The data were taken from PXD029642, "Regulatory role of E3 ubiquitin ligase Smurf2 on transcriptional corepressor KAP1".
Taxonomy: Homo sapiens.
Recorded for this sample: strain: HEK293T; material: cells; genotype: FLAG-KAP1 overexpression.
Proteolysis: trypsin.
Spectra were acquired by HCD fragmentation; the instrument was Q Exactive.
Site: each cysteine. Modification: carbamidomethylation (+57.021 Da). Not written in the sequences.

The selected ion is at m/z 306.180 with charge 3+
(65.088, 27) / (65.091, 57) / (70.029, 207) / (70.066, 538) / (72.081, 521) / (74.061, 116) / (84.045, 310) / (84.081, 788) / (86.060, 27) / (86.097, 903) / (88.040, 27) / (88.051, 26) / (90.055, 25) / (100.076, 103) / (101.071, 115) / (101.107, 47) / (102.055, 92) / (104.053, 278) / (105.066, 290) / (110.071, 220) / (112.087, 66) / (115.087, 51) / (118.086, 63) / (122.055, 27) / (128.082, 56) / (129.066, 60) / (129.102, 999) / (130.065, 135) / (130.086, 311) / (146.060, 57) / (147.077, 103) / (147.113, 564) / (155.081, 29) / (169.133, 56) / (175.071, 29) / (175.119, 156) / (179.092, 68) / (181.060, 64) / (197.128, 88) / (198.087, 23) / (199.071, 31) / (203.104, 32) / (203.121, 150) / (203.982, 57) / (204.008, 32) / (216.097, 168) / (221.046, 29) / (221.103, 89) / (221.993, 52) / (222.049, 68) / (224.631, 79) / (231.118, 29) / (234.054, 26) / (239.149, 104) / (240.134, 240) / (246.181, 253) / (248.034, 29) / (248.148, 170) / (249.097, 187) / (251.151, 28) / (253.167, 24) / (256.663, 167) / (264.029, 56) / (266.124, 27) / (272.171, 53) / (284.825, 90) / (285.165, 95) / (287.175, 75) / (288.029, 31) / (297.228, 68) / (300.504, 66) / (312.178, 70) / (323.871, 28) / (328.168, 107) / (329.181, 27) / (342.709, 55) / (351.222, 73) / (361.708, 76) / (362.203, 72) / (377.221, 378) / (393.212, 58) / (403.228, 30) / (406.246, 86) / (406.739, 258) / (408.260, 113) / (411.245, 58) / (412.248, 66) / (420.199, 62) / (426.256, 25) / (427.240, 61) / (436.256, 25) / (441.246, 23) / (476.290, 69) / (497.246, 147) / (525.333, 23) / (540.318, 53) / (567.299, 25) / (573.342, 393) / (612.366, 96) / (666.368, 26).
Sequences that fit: {"SQKPVMVK": "confident"}
Modifications: none
Chemical formula: C40H73N11O11S
Bonds covered: 6 of 7
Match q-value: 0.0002
Species: Homo sapiens
Neutral mass: 915.518 Da
Peak labels: 147.11 = y(1), 74.06 = y(1)^2, 246.18 = y(2), 377.22 = y(3), 476.29 = y(4), 573.34 = y(5), 287.18 = y(5)^2, 351.22 = y(6)^2, 216.10 = b(2), 441.25 = b(4), 540.32 = b(5), 129.10 = y(1)-H2O, 130.09 = y(1)-NH3, 342.71 = y(6)-NH3^2, 406.74 = y(7)-NH3^2, 198.09 = b(2)-H2O, 199.07 = b(2)-NH3, 300.50 = p-NH3^3, 328.17 = int PVM, 427.24 = int PVMV, 70.07 = immonium P, 72.08 = immonium V, 84.05 = immonium Q-NH3, 84.08 = immonium K-NH3, 101.07 = immonium Q, 101.11 = immonium K, 104.05 = immonium M